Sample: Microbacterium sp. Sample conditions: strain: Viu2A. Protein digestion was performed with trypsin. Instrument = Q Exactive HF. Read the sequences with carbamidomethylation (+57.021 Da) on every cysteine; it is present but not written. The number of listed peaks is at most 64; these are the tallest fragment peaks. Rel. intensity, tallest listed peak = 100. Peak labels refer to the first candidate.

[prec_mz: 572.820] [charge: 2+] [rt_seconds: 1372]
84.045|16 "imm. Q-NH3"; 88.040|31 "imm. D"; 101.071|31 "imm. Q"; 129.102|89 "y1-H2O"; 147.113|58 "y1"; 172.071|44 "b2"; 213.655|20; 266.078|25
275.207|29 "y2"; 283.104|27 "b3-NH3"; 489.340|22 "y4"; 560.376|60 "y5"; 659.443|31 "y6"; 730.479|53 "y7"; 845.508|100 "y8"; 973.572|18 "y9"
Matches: {"NGQDAVATLKK": "very high, 99%"}
Mods: none
Chemical formula: C48H85N15O17
Bond coverage: 8 of 10
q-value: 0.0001
Source protein: 30S ribosomal protein S7 (rpsG, A0ACD4B4C4)
Protein positions: 54-64